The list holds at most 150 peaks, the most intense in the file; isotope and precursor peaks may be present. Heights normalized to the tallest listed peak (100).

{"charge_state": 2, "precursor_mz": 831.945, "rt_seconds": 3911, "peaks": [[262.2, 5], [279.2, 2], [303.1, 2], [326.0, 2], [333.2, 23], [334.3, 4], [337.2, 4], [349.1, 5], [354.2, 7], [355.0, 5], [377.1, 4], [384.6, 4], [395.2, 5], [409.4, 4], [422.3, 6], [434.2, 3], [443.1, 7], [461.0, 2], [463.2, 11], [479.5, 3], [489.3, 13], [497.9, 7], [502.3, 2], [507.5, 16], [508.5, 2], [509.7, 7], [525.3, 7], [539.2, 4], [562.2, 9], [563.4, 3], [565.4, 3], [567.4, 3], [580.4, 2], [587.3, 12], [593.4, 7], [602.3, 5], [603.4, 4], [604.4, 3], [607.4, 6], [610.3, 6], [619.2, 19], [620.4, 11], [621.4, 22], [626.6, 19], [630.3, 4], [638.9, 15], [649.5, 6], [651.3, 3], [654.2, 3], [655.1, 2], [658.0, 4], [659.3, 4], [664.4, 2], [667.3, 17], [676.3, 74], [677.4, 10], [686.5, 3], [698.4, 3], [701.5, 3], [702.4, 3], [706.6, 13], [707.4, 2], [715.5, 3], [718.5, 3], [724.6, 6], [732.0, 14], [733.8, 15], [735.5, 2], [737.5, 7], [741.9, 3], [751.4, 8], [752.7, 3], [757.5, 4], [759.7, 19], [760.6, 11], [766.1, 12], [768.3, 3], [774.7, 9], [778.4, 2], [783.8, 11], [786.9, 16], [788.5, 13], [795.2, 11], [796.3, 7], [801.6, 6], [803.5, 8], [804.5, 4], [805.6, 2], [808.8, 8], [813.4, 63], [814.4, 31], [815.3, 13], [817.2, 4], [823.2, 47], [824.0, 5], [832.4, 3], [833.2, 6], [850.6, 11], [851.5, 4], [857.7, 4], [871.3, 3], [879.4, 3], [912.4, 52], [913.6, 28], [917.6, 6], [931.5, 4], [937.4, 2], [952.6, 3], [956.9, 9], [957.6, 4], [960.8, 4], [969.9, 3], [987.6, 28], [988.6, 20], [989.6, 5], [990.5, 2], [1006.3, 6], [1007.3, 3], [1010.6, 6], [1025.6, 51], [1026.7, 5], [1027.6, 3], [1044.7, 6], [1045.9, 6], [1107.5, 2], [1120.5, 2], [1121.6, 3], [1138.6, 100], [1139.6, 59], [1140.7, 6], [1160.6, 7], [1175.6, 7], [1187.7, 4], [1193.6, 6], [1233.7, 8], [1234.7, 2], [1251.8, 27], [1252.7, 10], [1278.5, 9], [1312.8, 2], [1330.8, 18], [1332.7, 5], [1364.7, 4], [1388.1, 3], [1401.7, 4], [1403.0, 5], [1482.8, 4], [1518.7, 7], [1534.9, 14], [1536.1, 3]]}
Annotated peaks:
y2 262.2
y3 333.2
b6-H2O 507.5
b6-H2O iso1 508.5
b6 525.3
y6 562.2
y7-NH3 602.3
b7-NH3 621.4
y13^2 626.6
y8 676.3
y8 iso1 677.4
y17^2 803.5
y9 813.4
y9 iso1 814.4
precursor-H2O^2 823.2
b9 850.6
b9 iso1 851.5
y10 912.4
y10 iso1 913.6
b10 987.6
b10 iso1 988.6
y11 1025.6
b11 1044.7
y12 1138.6
y12 iso1 1139.6
a14 1187.7
y13-H2O 1233.7
y13 1251.8
y13 iso1 1252.7
b15-H2O 1312.8
b15 1330.8
Hits: {"GSGPIILLVHGGGGDADK": 0.99}
Modified residues: none | Theoretical neutral mass: 1661.8737 Da | Matched intensity: 53% | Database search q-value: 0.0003 | Order not shown by the fragments: S2-I5, G13-D15, D17-K18

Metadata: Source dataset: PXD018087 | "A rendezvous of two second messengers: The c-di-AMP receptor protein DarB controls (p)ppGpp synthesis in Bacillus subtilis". Species of origin: Bacillus subtilis subsp. subtilis str. 168. Sample conditions: strain: 168; material: affinity pull-down eluate; extract: SDS-PAGE gel band, in-gel trypsin digest. Enzymatic digestion was performed using trypsin. Dissociation method: CID. The fragment scans are low resolution (about ±0.5 m/z).